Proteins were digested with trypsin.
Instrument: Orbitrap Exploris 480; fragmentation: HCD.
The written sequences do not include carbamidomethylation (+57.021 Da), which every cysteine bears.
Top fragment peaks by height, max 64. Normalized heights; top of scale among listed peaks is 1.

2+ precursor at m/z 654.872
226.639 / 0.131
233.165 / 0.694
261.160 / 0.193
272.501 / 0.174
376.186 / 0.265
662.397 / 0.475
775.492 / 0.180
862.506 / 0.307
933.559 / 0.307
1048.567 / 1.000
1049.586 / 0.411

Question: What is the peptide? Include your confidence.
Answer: FLDASIFLVQR
Match confidence: 99%
Not ruled out: -

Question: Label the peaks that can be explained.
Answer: 233.165 a2, 261.160 b2, 376.186 b3, 662.397 y5, 775.492 y6, 862.506 y7, 933.559 y8, 1048.567 y9

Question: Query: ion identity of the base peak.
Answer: The ion y9 gives the peak at m/z 1048.567; it corresponds to the last 9 residues (DASIFLVQR), charge 1+.

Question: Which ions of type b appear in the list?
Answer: b2 and b3.